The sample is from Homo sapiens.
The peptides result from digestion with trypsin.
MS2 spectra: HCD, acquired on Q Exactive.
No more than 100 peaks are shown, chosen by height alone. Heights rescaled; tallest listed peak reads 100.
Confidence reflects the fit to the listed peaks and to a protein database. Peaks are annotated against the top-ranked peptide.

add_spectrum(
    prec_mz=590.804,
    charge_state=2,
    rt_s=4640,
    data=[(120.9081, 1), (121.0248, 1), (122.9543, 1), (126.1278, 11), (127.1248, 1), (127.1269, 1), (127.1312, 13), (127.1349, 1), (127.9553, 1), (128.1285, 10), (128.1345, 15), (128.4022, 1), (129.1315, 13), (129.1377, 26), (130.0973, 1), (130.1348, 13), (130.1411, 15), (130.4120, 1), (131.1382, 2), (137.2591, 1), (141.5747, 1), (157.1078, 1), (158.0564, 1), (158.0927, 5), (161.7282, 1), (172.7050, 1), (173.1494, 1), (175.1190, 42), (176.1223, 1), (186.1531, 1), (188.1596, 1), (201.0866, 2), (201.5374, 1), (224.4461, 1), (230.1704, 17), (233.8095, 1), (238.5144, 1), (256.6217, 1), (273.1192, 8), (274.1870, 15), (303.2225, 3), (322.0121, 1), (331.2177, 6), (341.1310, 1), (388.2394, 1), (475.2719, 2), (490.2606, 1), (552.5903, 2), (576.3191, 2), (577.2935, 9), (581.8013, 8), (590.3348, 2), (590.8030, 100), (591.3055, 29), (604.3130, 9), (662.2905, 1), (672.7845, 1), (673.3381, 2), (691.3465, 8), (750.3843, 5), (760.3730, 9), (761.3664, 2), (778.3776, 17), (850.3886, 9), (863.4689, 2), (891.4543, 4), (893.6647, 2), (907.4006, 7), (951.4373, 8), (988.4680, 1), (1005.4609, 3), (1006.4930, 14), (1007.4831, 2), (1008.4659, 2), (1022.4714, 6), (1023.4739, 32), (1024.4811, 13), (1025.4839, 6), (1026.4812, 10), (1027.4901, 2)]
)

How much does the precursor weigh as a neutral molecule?
The calculation (m/z − 1.00728) × 2 returns 1179.593 Da.

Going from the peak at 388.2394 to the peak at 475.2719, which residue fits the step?
It works out to 87.0325, which fits serine (S) (residue mass 87.0320).

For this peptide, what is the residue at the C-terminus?
Arginine, symbol R.

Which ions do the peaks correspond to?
[(175.1190, "y1"), (490.2606, "y4"), (577.2935, "y5"), (850.3886, "y8"), (331.2177, "b1"), (388.2394, "b2"), (475.2719, "b3"), (604.3130, "b4"), (691.3465, "b5"), (778.3776, "b6"), (891.4543, "b7"), (1006.4930, "b8"), (157.1078, "y1-H2O"), (158.0927, "y1-NH3"), (273.1192, "y2-NH3"), (673.3381, "b5-H2O"), (760.3730, "b6-H2O"), (303.2225, "a1"), (576.3191, "a4"), (750.3843, "a6"), (863.4689, "a7"), (581.8013, "precursor-H2O²⁺"), (590.8030, "precursor²⁺"), (230.1704, "whole tag"), (126.1278, "reporter"), (127.1248, "reporter"), (127.1269, "reporter"), (127.1312, "reporter"), (127.1349, "reporter"), (128.1285, "reporter"), (128.1345, "reporter"), (129.1315, "reporter"), (129.1377, "reporter"), (130.1348, "reporter"), (130.1411, "reporter"), (131.1382, "reporter"), (176.1223, "y1 M+1"), (591.3055, "precursor²⁺ M+1")]

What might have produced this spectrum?
* [TMT6plex]-TGSESSIDR | 0.99

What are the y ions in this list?
y1, y4, y5 and y8.